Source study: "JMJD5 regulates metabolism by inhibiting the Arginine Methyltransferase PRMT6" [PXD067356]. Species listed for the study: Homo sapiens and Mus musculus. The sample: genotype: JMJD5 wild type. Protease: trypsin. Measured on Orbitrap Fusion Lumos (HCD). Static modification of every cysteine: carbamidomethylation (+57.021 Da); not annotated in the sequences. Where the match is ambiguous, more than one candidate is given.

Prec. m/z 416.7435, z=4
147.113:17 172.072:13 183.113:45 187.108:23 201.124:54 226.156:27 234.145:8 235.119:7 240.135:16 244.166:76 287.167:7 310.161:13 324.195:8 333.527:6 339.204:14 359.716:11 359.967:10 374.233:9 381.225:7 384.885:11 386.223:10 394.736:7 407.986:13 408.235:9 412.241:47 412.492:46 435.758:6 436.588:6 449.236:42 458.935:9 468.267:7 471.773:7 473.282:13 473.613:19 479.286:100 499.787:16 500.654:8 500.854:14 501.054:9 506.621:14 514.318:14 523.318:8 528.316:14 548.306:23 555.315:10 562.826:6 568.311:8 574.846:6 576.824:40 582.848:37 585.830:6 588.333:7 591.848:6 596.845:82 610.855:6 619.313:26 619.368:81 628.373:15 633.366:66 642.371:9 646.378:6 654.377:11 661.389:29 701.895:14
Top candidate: EVPRHLRQPGIHPK [high, 99%]
Elemental formula: C74H122N26O18 | Monoisotopic mass: 1662.9430 Da | Error: +1.1 ppm | Cleavages seen: 7 of 13 | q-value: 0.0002 | Order not fixed by the main ion series: E1-V2, P3-R4, L6-G10
Peak identities: y1 147.113, a2 201.124, y2-H2O 226.156, int(HP) 235.119, y2 244.166, y12++++ 359.716, y12++++ iso1 359.967, y3 381.225, precursor-H2O++++ 412.241, precursor-NH3++++ 412.492, b7-H2O++ 435.758, y12+++ 479.286, b8-H2O++ 499.787, b13+++ 506.621, y9++ 523.318, b10-H2O++ 576.824, b10++ 585.830, y10++ 591.848, b11-H2O++ 633.366, b11++ 642.371, y11-NH3++ 661.389, b12-H2O++ 701.895